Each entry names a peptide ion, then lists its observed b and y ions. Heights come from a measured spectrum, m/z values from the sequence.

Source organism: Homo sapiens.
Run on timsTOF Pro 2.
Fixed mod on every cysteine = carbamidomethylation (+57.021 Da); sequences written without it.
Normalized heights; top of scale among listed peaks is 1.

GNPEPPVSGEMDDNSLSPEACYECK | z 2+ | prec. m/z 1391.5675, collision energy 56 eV
> 307.143 (1.00) "y2"
> 599.249 (0.48) "y4"
> 778.373 (0.74) "b8"
> 964.437 (0.23) "b10"
> 1095.478 (0.56) "b11"
> 1143.445 (0.47) "y9"

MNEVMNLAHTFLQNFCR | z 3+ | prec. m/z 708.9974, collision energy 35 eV
> 375.133 (0.57) "b3"
> 703.854 (1.00) "y11 2+"
> 724.320 (0.33) "y5"
> 765.366 (0.29) "b13 2+"
> 826.395 (0.81) "y13 2+"
> 832.369 (0.70) "b7"
> 837.404 (0.45) "y6"
> 903.406 (0.66) "b8"
> 984.472 (0.31) "y7"
> 1085.520 (0.68) "y8"
> 1222.579 (0.38) "y9"
> 1293.616 (0.45) "y10"
> 1520.743 (0.28) "y12"

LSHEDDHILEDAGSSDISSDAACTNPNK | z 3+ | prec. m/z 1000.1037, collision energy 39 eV
> 358.208 (0.60) "y3"
> 582.252 (0.36) "b5"
> 595.278 (0.68) "b10 2+"
> 652.791 (0.77) "b11 2+"
> 697.279 (0.34) "b6"
> 740.323 (1.00) "y14 2+"
> 760.337 (0.65) "b14 2+"
> 804.367 (0.05) "y7"
> 861.366 (0.81) "b16 2+"
> 917.908 (0.91) "b17 2+"
> 961.424 (0.38) "b18 2+"
> 990.431 (0.72) "y9"
> 1060.506 (0.26) "b9"
> 1077.463 (0.30) "y10"
> 1164.495 (0.27) "y11"
> 1304.575 (0.48) "b11"
> 1392.606 (0.40) "y13"
> 1479.638 (0.12) "y14"